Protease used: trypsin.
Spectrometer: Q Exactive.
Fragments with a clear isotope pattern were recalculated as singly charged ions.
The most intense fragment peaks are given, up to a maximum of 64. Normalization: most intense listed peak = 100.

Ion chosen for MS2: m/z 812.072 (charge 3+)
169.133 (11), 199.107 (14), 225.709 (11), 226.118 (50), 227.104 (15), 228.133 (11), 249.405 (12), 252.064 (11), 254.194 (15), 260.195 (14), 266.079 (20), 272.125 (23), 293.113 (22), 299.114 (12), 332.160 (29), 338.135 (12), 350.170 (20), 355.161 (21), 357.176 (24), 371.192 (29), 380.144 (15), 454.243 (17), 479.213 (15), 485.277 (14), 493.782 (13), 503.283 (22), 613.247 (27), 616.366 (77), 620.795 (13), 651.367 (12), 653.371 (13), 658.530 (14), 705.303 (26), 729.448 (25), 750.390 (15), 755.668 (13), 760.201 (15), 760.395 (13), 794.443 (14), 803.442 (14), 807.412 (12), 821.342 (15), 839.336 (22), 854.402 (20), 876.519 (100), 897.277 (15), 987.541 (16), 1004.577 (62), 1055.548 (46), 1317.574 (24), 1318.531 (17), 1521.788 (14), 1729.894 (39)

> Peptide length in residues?
Residue count: 20.

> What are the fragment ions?
260.195 is y(2) | 503.283 is y(4) | 616.366 is y(5) | 729.448 is y(6) | 876.519 is y(7) | 1004.577 is y(8) | 1729.894 is y(14) | 350.170 is b(3) | 479.213 is b(4) | 705.303 is b(6) | 485.277 is y(4)-18 | 987.541 is y(8)-17 | 493.782 is y(8)-18^2+ | 332.160 is b(3)-18 | 199.107 is int. EP-28 | 226.118 is int. PQ | 227.104 is int. EP | 228.133 is int. LN | 293.113 is int. YE | 355.161 is int. EPQ | 357.176 is int. LNE | 371.192 is int. EIQ | 380.144 is int. SYE | 613.247 is int. PQEEE

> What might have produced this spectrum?
VSYEPEPQEEEIQFILNEIK, 0.99

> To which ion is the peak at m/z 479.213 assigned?
mz=479.213; ion=b(4); description=the first 4 residues (VSYE), charge 1+

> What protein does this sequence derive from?
Glycerol-3-phosphate dehydrogenase (NEMVEDRAFT_v1g246617, A7SPN7), residues 318 to 337.

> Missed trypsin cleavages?
None present.

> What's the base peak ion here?
Identity of m/z 876.519: y(7) - the last 7 residues (FILNEIK), charge 1+.